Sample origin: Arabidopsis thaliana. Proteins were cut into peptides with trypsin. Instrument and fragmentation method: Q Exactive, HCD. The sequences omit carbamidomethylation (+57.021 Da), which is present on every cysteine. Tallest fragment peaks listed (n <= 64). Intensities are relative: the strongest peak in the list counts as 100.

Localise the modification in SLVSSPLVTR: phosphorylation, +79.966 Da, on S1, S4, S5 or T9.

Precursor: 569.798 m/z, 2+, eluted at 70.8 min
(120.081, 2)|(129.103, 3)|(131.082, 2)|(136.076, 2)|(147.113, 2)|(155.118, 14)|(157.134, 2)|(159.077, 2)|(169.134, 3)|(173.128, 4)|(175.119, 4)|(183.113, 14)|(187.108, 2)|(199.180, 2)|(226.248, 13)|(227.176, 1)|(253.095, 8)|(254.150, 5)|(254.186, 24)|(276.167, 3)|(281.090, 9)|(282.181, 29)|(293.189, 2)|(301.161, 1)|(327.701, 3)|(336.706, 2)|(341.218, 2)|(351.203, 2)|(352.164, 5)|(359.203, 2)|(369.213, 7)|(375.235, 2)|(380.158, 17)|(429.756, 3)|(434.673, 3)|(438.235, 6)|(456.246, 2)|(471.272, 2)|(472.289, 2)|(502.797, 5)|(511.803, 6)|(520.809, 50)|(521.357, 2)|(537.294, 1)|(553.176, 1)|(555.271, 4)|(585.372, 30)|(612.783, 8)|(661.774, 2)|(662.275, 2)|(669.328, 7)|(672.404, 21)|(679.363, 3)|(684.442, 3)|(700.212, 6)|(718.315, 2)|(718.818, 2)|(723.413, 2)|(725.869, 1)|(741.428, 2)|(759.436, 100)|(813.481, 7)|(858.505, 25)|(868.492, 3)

Fits S1, not S4: b3 at 380.158, y7 at 759.436 and y8 at 858.505. A fit to y6 at 672.404, y7 at 759.436 and y8 at 858.505 is obtained with S1 and not with S5. With the modification on S1 there is a fit to y5 at 585.372, y7 at 759.436 and y8 at 858.505; with it on T9 there is not. The site is S1, that is, S[Phospho]LVSSPLVTR.

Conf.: 99%
Fragment matches:
175.119  y1
276.167  y2
375.235  y3
585.372  y5
293.189  y5²⁺
672.404  y6
336.706  y6²⁺
759.436  y7
858.505  y8
429.756  y8²⁺
281.090  b2
380.158  b3
327.701  y6-H2O²⁺
741.428  y7-H2O
183.113  b2-H3PO4
282.181  b3-H3PO4
369.213  b4-H3PO4
456.246  b5-H3PO4
253.095  a2
352.164  a3
520.809  precursor-H3PO4²⁺
187.108  int. VS